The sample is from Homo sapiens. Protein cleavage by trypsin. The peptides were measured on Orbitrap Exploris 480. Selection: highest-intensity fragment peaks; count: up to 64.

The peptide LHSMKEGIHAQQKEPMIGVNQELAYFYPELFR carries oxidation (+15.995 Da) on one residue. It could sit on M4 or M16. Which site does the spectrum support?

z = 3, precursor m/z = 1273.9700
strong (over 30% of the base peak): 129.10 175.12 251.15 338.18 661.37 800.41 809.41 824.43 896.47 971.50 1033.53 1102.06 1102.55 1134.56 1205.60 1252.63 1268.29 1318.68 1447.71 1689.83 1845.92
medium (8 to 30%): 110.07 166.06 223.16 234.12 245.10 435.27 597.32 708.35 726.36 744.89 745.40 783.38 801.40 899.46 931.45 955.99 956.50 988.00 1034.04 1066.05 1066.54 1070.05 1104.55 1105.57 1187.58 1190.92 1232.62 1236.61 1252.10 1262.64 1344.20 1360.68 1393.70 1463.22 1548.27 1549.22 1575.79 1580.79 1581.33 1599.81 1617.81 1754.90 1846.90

With the modification on M16 there is a fit to b8 at 896.47, b9 at 1033.53 and y18++ at 1102.06; with it on M4 there is not. The position is M16, as in LHSMKEGIHAQQKEPM(+15.99)IGVNQELAYFYPELFR.

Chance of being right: 0.99
Fragment ions: y1 175.12, y3 435.27, y5 661.37, y6 824.43, y7 971.50, y8 1134.56, y9 1205.60, y10 1318.68, y11 1447.71, y12 1575.79, y13 1689.83, y15 1845.92, y18++ 1102.06, b2 251.15, b3 338.18, b5 597.32, b6 726.36, b7 783.38, b8 896.47, b9 1033.53, b10 1104.55, b11 1232.62, b12 1360.68, b13++ 744.89, b14 1617.81, b14++ 809.41, b16++ 931.45, b17++ 988.00, b19++ 1066.05, y9-H2O 1187.58, y18-CH4SO++ 1070.05, b6-H2O 708.35, b14-H2O 1599.81, b14-H2O++ 800.41, a2 223.16, precursor-NH3+++ 1268.29, internal PM(+15.99) 245.10, imm H 110.07, b13++ iso1 745.40, y18++ iso1 1102.55